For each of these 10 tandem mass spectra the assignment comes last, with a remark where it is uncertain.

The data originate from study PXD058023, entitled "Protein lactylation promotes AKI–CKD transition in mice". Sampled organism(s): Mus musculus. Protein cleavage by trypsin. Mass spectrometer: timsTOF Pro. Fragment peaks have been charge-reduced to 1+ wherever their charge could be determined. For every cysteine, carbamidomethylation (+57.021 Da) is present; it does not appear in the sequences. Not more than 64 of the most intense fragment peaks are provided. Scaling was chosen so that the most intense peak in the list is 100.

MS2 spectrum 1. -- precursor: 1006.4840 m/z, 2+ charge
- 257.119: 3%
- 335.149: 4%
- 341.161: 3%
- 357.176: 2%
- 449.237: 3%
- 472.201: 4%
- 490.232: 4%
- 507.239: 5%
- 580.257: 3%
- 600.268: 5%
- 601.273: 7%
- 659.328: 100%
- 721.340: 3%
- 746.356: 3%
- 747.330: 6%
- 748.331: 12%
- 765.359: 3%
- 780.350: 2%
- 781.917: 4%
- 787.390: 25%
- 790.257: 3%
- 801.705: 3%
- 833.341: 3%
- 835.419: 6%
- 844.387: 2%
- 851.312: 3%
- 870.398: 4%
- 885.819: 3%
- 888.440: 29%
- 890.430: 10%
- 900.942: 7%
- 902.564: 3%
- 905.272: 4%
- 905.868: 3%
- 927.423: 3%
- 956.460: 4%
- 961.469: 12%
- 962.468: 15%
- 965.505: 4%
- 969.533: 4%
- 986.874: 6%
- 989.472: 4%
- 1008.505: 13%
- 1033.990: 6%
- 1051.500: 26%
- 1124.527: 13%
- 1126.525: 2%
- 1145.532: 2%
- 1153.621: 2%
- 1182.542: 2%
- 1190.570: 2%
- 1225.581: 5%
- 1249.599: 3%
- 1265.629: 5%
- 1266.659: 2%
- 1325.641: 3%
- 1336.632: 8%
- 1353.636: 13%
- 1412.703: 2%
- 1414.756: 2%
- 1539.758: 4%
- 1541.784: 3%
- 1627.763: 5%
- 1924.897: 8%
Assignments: 335.149: y2 +CR | 659.328: y5 +PNI | 787.390: y6 +Q | 888.440: y7 +T | 1051.500: y8 +Y | 1265.629: y9 +K(hib) | 1412.703: y10 +F | 472.201: b4 | 600.268: b5 +Q | 747.330: b6 +F | 961.469: b7 +K(hib) | 1124.527: b8 +Y | 1225.581: b9 +T | 1353.636: b10 +Q | 890.430: y13-H2O++ | 1336.632: b10-NH3 | 1325.641: a10 | 357.176: int VEQ | 490.232: int YTQP | 962.468: b7 iso1
Suggested sequence: DVEQQFK(hib)YTQPNICR
Confidence: probable
Monoisotopic mass: 2010.9469 Da
Mass error: +3.2 ppm
Residues whose order the peaks leave open: D1-Q4, P11-I13, C14-R15

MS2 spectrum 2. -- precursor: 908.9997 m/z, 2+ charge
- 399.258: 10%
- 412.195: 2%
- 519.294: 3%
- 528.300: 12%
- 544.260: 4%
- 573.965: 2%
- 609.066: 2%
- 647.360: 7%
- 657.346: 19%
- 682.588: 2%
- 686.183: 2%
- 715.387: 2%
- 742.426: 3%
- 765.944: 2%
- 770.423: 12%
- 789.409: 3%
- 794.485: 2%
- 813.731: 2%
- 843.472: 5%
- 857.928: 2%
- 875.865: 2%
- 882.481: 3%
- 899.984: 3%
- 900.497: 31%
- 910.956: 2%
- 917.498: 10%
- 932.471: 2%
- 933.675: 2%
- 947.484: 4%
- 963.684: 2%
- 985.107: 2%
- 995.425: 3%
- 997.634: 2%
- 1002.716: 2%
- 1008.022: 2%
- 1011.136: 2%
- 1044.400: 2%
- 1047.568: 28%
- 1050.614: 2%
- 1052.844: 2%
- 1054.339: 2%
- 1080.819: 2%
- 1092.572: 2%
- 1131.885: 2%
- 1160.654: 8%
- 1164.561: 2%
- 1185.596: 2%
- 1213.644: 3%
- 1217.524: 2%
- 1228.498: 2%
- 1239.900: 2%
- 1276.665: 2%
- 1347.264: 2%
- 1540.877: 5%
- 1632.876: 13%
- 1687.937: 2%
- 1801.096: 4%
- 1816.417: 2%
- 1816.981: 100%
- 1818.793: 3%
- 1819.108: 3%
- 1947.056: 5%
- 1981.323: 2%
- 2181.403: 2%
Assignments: 519.294: y4 | 647.360: y5 +Q | 843.472: y7 +PV | 900.497: y8 +G | 1047.568: y9 +F | 1160.654: y10 +I | 1632.876: y13 +K(hib)EE | 399.258: b3 +IAK(hib) | 528.300: b4 +E | 657.346: b5 +E | 770.423: b6 +I | 917.498: b7 +F | 899.984: prec-H2O++ | 1816.981: prec | 544.260: int AK(hib)EE
Suggested sequence: IAK(hib)EEIFGPVQQIMK
Confidence: probable
Monoisotopic mass: 1815.9805 Da
Mass error: +2.4 ppm
Residues whose order the peaks leave open: I1-A2, P9-V10, Q12-K15

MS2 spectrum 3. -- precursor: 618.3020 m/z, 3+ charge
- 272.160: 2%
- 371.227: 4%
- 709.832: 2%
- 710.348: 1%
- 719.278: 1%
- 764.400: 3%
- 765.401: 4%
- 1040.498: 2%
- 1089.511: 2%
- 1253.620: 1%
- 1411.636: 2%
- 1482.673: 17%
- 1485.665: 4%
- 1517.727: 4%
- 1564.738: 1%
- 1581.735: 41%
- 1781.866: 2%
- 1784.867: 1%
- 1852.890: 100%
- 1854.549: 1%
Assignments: 764.400: y6 | 1040.498: y8 +FE | 1411.636: y11 +M(ox)SH | 1482.673: y12 +A | 1581.735: y13 +V | 1781.866: y14 +K(lac) | 272.160: b2 +AK(lac) | 371.227: b3 +V | 1089.511: b9 | 1564.738: y13-NH3 | 1852.890: prec
Suggested sequence: AK(lac)VAM(ox)SHFEPSEYIR
Confidence: uncertain

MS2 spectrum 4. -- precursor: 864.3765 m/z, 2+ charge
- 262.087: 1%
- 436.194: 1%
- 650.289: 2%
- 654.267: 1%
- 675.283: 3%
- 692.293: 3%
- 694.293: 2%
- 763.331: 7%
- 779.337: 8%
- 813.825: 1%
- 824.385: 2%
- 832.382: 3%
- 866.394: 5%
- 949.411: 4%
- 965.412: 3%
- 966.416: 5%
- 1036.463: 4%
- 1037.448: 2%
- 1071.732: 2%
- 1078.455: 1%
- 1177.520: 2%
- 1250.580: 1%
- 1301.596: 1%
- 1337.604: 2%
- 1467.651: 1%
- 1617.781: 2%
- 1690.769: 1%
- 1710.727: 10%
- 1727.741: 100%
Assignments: 436.194: y3 +TCR | 650.289: y5 +VD | 779.337: y6 +E | 965.412: y7 +W | 1036.463: y8 +A | 1250.580: y9 +K(hib) | 1337.604: y10 +S | 262.087: b2 +M(ox)N | 692.293: b5 +ESK(hib) | 763.331: b6 +A | 949.411: b7 +W | 1078.455: b8 +E | 1177.520: b9 +V | 1727.741: prec
Suggested sequence: M(ox)NESK(hib)AWEVDTCR
Confidence: probable
Monoisotopic mass: 1726.7291 Da
Mass error: +5.4 ppm
Residues whose order the peaks leave open: M1-N2, T11-R13

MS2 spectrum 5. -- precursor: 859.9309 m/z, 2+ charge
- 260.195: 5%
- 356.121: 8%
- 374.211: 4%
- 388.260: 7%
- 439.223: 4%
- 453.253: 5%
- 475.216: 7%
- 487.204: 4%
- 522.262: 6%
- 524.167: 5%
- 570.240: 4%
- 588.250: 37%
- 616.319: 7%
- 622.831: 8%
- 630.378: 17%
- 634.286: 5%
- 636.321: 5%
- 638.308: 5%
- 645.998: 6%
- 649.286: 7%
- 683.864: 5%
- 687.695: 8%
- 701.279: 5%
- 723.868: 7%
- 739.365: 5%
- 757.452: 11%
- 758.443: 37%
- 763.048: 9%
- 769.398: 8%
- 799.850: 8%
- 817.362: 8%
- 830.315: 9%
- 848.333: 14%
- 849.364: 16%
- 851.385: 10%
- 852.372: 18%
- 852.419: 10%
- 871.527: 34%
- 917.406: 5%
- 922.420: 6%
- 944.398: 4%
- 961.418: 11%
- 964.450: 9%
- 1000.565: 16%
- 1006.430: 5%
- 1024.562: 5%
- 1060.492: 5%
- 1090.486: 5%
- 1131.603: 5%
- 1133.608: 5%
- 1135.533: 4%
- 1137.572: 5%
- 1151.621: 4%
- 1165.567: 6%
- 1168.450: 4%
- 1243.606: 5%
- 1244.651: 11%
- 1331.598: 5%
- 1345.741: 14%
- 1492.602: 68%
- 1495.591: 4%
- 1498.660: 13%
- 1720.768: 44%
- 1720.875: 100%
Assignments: 260.195: y2 +LK | 388.260: y3 +Q | 630.378: y5 +EI | 758.443: y6 +Q | 871.527: y7 +L | 1000.565: y8 +E | 1131.603: y9 +M | 1345.741: y10 +K(hib) | 588.250: b4 | 848.333: b6 +ME | 961.418: b7 +L | 1331.598: b10 +QEI | 570.240: b4-H2O | 701.279: b5-H2O | 830.315: b6-H2O | 944.398: b7-NH3
Suggested sequence: DEEK(hib)MELQEIQLK
Confidence: uncertain
Runners-up: DEEK(hib)MEIQEIQLK - uncertain
I/L variants: identical fragment masses.

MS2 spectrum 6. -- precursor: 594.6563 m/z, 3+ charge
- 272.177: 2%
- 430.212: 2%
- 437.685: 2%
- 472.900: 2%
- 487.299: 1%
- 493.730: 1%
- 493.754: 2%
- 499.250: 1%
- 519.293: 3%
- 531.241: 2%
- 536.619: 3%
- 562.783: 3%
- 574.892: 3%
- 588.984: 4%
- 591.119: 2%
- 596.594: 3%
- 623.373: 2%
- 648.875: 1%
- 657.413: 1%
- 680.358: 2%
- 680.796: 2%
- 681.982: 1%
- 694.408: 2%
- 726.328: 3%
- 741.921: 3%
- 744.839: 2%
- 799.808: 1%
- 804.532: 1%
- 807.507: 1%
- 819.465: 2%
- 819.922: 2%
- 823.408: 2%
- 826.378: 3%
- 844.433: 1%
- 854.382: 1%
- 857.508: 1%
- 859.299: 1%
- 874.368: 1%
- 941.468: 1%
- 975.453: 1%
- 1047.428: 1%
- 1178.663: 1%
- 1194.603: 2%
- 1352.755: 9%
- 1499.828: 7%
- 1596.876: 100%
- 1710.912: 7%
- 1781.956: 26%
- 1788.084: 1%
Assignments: 1352.755: y13 | 1499.828: y14 +F | 1596.876: y15 +P | 1710.912: y16 +N | 430.212: b4 | 562.783: b11++ | 588.984: prec-NH3+++ | 1781.956: prec
Suggested sequence: ANPFGGASHAK(hib)GIVLEK
Confidence: outside chance

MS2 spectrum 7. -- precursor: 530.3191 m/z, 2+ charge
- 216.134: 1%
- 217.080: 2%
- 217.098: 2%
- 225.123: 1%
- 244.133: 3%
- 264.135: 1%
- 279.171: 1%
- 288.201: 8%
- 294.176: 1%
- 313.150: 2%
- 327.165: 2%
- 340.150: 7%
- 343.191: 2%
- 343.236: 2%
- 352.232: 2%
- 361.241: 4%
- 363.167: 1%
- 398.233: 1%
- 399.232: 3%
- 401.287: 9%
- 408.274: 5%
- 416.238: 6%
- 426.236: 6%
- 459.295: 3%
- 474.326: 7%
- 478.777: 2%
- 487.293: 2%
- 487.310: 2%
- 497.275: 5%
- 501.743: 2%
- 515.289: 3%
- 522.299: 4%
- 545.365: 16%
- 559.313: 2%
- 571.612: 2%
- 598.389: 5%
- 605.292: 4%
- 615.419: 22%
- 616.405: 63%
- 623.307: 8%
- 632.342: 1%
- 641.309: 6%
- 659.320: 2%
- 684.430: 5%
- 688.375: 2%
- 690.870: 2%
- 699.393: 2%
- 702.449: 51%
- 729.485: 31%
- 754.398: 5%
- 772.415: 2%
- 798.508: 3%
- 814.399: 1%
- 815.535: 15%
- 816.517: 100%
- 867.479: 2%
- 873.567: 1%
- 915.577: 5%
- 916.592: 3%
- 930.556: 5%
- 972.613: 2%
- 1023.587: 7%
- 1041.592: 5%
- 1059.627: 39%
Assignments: 361.241: y2 +K(hib)K | 474.326: y3 +L | 545.365: y4 +A | 616.405: y5 +A | 729.485: y6 +L | 816.517: y7 +S | 915.577: y8 +V | 972.613: y9 +G | 244.133: b3 +SGV | 515.289: b6 +SLA | 699.393: b8 +AL | 343.236: y2-H2O | 798.508: y7-H2O | 313.150: b4-H2O | 426.236: b5-H2O | 497.275: b6-H2O | 216.134: a3
Suggested sequence: SGVSLAALK(hib)K
Confidence: probable
Monoisotopic mass: 1058.6336 Da
Mass error: -9.3 ppm
Residues whose order the peaks leave open: K9-K10

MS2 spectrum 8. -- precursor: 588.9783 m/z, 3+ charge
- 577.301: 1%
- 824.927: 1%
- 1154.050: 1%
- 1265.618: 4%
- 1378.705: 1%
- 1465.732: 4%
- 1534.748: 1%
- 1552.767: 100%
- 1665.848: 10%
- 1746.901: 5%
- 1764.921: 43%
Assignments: 1265.618: y10 | 1378.705: y11 +I | 1465.732: y12 +S | 1552.767: y13 +S | 1665.848: y14 +I | 1534.748: y13-H2O | 1764.921: prec
Suggested sequence: VISSIEQKTDTSDK(hib)K
Confidence: outside chance
Runners-up: VISSIEQK(hib)TDTSDKK - outside chance
Same sequence; the site is what is uncertain.

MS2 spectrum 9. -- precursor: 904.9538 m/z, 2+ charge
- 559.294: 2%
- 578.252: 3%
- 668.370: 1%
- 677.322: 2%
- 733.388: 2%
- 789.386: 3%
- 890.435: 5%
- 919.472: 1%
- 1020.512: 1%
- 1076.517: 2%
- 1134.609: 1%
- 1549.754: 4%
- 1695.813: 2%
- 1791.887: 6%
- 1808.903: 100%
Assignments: 559.294: y4 | 789.386: y6 +TE | 890.435: y7 +T | 1076.517: y8 +W | 1695.813: y13 | 733.388: b6 | 919.472: b7 +W | 1020.512: b8 +T | 1808.903: prec
Suggested sequence: IFGSNK(hib)WTTEQQQR
Confidence: outside chance

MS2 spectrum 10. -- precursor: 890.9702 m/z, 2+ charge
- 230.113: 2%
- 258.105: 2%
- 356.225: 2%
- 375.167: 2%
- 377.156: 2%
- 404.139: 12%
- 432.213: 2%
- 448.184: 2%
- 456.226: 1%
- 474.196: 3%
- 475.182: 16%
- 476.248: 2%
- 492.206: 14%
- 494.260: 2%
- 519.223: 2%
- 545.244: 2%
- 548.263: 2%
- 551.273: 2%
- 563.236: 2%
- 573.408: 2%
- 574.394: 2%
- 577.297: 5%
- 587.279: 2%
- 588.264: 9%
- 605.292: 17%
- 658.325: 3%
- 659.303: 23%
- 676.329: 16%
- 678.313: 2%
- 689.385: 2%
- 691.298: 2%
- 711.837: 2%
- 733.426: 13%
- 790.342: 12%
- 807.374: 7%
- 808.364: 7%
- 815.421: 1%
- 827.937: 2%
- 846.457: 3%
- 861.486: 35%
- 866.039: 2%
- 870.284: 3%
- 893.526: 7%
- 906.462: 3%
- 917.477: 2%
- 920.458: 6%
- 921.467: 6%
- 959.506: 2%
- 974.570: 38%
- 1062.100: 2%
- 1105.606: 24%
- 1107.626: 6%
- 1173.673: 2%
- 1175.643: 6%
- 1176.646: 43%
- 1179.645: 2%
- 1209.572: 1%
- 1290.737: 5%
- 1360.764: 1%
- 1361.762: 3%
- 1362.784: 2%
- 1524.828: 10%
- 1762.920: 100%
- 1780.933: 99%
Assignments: 733.426: y5 | 861.486: y6 +Q | 974.570: y7 +I | 1105.606: y8 +M | 1176.646: y9 +A | 1360.764: y11 +AL | 258.105: b2 +QE | 492.206: b4 +YA | 605.292: b5 +L | 676.329: b6 +A | 807.374: b7 +M | 920.458: b8 +I | 711.837: b11++ +QCK(hib) | 404.139: b3-NH3 | 474.196: b4-H2O | 475.182: b4-NH3 | 587.279: b5-H2O | 588.264: b5-NH3 | 658.325: b6-H2O | 659.303: b6-NH3 | 790.342: b7-NH3 | 230.113: a2 | 577.297: a5 | 1780.933: prec | 375.167: int CK(hib) | 921.467: b8 iso1
Suggested sequence: QEYALAMIQCK(hib)VLK
Confidence: uncertain
Runners-up: QEYALAMIQCKVLK(hib) - outside chance
Same sequence; the site is what is uncertain.